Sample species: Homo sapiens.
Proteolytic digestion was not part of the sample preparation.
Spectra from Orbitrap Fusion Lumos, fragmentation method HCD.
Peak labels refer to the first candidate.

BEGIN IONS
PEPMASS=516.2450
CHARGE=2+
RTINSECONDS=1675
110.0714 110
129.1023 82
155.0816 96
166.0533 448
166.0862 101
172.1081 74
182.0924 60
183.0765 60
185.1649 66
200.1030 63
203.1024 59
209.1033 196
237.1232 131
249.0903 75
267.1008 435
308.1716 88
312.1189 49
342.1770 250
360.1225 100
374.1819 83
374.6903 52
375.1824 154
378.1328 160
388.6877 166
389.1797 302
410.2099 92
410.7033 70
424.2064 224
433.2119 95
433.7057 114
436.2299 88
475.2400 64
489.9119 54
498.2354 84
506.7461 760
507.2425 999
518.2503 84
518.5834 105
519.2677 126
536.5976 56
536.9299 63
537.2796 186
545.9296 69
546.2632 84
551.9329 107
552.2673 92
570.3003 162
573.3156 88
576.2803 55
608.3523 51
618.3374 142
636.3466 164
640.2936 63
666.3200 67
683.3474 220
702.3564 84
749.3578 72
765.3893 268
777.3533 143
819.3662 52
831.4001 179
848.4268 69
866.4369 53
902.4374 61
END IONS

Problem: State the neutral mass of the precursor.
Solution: Computed: 1030.475 Da. Method: (m/z − 1.00728) × 2.

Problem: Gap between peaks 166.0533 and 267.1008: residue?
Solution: They sit 101.0475 apart, and that matches threonine (T) (residue mass 101.0477).

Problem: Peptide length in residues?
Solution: Its length is 9 residues.

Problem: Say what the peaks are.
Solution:
y1 +M[Oxidation]: 166.0533
y2 +T: 267.1008
b2 +HA: 209.1033
b3 +V: 308.1716
b4 +Q: 436.2299
b5 +T: 537.2796
b6 +V: 636.3466
b7 +E: 765.3893
b8 +T: 866.4369
y2-CH4SO: 203.1024
y2-H2O: 249.0903
y3-H2O: 378.1328
b5-H2O: 519.2677
b6-H2O: 618.3374
b8-H2O: 848.4268
a6: 608.3523
precursor-H2O^2: 507.2425
imm H: 110.0714

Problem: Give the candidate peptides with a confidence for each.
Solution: {"HAVQTVETM[Oxidation]": 0.99}
Probably co-isolated: QAEEKAHAF, charge 2, m/z 515.75; its peaks: y1 166.0862, b2 200.1030, y2 237.1232, y3 374.1819, y5 573.3156, y6 702.3564, y7 831.4001, y8 902.4374